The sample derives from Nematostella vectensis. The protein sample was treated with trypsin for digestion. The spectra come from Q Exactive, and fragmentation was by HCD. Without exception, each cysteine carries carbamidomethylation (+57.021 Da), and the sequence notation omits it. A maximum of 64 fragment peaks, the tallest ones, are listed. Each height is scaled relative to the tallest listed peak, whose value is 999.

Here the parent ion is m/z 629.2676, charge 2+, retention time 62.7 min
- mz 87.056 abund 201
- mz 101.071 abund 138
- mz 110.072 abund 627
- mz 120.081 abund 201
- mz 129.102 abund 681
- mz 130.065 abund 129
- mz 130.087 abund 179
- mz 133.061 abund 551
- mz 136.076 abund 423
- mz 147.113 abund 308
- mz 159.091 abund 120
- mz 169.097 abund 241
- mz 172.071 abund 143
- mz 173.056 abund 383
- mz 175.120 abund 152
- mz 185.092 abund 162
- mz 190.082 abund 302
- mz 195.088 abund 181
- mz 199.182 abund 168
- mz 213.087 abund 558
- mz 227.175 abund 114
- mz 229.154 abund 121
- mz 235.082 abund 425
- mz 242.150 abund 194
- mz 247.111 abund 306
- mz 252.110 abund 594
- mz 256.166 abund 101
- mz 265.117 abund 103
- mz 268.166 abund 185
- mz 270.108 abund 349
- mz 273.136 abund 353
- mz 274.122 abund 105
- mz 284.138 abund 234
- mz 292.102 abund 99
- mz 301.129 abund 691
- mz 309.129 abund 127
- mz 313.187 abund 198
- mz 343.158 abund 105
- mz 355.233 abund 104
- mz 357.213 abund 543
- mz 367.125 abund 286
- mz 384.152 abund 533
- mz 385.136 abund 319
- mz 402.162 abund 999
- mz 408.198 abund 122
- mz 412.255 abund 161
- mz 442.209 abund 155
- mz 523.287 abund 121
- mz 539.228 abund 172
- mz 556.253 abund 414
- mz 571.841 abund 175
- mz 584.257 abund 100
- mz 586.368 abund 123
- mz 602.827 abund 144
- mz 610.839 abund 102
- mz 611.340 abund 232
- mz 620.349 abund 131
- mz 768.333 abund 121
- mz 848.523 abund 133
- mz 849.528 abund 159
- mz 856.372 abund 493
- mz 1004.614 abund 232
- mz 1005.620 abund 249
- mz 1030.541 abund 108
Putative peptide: HYPWTGNPDGN
P(correct): 0.99
Alternatives: -
Modifications: none
Calculated monoisotopic mass: 1256.5210 Da
Share of listed intensity explained: 44%
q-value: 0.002
From protein: NodB homology domain-containing protein (NEMVEDRAFT_v1g140878, A7T0W4)
Neutral mass: 1256.521 Da
Order not shown by the fragments: H1-Y2, P3-W4, G6-N7, P8-D9
Fragment assignments:
  87.056 immonium N
  110.072 immonium H
  133.061 y1
  136.076 immonium Y
  159.091 immonium W
  172.071 y2-H2O
  173.056 y2-NH3
  190.082 y2
  270.108 int. PDG
  273.136 a2
  301.129 b2
  343.158 b5 2+
  384.152 y4-H2O
  385.136 y4-NH3
  402.162 y4
  442.209 int. PWTG
  556.253 int. PWTGN
  584.257 b4
  856.372 b7